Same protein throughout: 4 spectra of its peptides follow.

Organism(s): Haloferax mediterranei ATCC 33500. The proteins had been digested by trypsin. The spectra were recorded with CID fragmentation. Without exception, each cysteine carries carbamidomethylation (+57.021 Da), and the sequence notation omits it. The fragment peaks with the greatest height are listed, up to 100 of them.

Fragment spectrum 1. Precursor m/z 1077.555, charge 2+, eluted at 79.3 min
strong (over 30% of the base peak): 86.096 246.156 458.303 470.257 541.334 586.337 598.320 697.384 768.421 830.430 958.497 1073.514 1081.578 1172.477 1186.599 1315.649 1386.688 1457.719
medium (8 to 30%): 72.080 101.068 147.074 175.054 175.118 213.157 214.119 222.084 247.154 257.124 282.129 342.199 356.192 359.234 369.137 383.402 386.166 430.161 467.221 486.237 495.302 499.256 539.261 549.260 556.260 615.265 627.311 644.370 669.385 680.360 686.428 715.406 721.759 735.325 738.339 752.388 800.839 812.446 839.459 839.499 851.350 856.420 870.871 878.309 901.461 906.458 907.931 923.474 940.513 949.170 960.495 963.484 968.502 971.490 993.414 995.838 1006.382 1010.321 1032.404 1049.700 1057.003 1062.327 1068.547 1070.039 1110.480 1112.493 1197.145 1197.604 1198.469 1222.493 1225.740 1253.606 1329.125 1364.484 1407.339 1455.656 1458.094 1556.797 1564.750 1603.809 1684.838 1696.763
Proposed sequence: VIEQQVAAELDGADAADVIAR (firm, 99%)
Peak annotations:
* 175.12 = y1
* 246.16 = y2
* 359.23 = y3
* 458.30 = y4
* 644.37 = y6
* 715.41 = y7
* 830.43 = y8
* 901.46 = y9
* 958.50 = y10
* 1073.51 = y11
* 1186.60 = y12
* 1315.65 = y13
* 1386.69 = y14
* 1457.72 = y15
* 1556.80 = y16
* 1684.84 = y17
* 971.49 = y19++
* 213.16 = b2
* 342.20 = b3
* 470.26 = b4
* 598.32 = b5
* 697.38 = b6
* 768.42 = b7
* 839.46 = b8
* 968.50 = b9
* 1081.58 = b10
* 1253.61 = b12
* 1696.76 = b17
* 680.36 = b6-NH3
* 1564.75 = b16-NH3
* 669.39 = a6
* 1068.55 = p-H2O++
* 257.12 = int(QQ)
* 356.19 = int(QQV)
* 386.17 = int(EQQ)
* 72.08 = imm. V
* 86.10 = imm. L/I

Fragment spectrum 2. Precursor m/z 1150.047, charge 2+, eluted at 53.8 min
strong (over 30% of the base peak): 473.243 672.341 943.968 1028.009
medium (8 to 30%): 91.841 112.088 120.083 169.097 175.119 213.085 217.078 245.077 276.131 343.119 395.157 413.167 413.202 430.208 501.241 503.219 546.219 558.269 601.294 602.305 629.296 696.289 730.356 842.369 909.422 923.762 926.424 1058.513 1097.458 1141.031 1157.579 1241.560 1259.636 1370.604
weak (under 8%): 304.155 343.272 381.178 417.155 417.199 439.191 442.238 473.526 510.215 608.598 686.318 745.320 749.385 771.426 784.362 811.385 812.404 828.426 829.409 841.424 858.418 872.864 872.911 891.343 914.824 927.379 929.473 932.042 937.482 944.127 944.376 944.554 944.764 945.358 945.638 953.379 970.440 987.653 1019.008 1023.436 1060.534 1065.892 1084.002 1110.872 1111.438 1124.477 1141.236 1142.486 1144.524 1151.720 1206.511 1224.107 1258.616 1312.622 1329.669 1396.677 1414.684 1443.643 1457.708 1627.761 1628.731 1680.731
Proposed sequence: DEPAPGFQQATVETGVAQPGGSR (firm, 99%)
Peak annotations:
* 175.12 = y1
* 473.24 = y5
* 601.29 = y6
* 672.34 = y7
* 771.43 = y8
* 828.43 = y9
* 929.47 = y10
* 1058.51 = y11
* 1157.58 = y12
* 1258.62 = y13
* 1329.67 = y14
* 1457.71 = y15
* 943.97 = y19++
* 1028.01 = y21++
* 245.08 = b2
* 413.17 = b4
* 510.22 = b5
* 842.37 = b8
* 970.44 = b9
* 1142.49 = b11
* 1241.56 = b12
* 1370.60 = b13
* 1627.76 = b16
* 811.39 = y9-NH3
* 1312.62 = y14-NH3
* 858.42 = y17-NH3++
* 1019.01 = y21-H2O++
* 1084.00 = y22-NH3++
* 395.16 = b4-H2O
* 696.29 = b7-H2O
* 953.38 = b9-NH3
* 1023.44 = b10-H2O
* 1124.48 = b11-H2O
* 217.08 = a2
* 1141.03 = p-H2O++
* 169.10 = int(PA)
* 276.13 = int(FQ)
* 430.21 = int(PGFQ)
* 629.30 = int(PGFQQA)
* 120.08 = imm. F

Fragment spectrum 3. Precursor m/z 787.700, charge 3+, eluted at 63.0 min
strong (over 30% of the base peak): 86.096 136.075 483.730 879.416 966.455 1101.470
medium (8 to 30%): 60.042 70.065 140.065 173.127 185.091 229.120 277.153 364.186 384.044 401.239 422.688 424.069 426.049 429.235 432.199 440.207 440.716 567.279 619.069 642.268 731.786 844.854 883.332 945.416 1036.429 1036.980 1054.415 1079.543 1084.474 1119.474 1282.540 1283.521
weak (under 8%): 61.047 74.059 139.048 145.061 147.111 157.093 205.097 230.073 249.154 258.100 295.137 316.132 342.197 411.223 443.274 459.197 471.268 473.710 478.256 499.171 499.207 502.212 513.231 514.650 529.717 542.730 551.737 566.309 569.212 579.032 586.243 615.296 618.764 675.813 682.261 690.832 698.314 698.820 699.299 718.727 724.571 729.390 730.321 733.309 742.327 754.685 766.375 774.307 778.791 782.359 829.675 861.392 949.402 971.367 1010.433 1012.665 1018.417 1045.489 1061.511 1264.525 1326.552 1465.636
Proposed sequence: LDLSGEDGGTSSYISPSQGESFK (firm, 99%)
Peak annotations:
* 147.11 = y1
* 74.06 = y1++
* 567.28 = y5
* 782.36 = y7
* 879.42 = y8
* 440.21 = y8++
* 966.46 = y9
* 483.73 = y9++
* 1079.54 = y10
* 1010.43 = y20++
* 229.12 = b2
* 342.20 = b3
* 429.24 = b4
* 615.30 = b6
* 730.32 = b7
* 945.42 = b10
* 1119.47 = b12
* 1282.54 = b13
* 277.15 = y2-NH3
* 364.19 = y3-NH3
* 1061.51 = y10-H2O
* 411.22 = b4-H2O
* 1101.47 = b12-H2O
* 1264.53 = b13-H2O
* 401.24 = a4
* 145.06 = int(SG)
* 185.09 = int(SP)
* 586.24 = int(PSQGES)
* 70.07 = imm. P
* 86.10 = imm. L/I
* 136.08 = imm. Y

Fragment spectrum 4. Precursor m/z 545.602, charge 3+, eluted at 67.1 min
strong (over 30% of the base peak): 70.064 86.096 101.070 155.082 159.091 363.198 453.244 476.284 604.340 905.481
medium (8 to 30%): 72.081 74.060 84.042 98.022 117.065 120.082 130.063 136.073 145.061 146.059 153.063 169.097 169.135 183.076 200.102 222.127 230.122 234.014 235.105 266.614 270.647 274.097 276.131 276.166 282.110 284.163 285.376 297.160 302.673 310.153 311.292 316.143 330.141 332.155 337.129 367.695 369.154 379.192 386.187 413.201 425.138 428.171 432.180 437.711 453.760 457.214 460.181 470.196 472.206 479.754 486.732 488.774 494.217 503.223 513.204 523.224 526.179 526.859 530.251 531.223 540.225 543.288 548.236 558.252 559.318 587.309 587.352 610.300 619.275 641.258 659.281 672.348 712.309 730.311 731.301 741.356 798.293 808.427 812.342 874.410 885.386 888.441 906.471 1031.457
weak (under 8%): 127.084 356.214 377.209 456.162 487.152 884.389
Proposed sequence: SGEWAQAPGFQLSTR (firm, 99%)
Peak annotations:
* 276.17 = y2
* 363.20 = y3
* 476.28 = y4
* 604.34 = y5
* 302.67 = y5++
* 808.43 = y7
* 905.48 = y8
* 453.24 = y8++
* 145.06 = b2
* 460.18 = b4
* 531.22 = b5
* 659.28 = b6
* 730.31 = b7
* 884.39 = b9
* 1031.46 = b10
* 587.31 = y5-NH3
* 367.70 = y6-NH3++
* 479.75 = y9-H2O++
* 672.35 = y12-H2O++
* 513.20 = b5-H2O
* 641.26 = b6-H2O
* 712.31 = b7-H2O
* 117.07 = a2
* 503.22 = a5
* 155.08 = int(PG)
* 169.10 = int(AP)
* 200.10 = int(AQ)
* 276.13 = int(FQ)
* 543.29 = int(PGFQL)
* 70.06 = imm. P
* 74.06 = imm. T
* 86.10 = imm. L/I
* 101.07 = imm. Q
* 120.08 = imm. F
* 159.09 = imm. W

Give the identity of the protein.
Protein-export membrane protein SecD (secD, I3R6A1).

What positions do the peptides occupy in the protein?
VIEQQVAAELDGADAADVIAR (77-97), DEPAPGFQQATVETGVAQPGGSR (246-268), SGEWAQAPGFQLSTR (308-322), LDLSGEDGGTSSYISPSQGESFK (343-365).

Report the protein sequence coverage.
16%, that is 82 of 523 residues.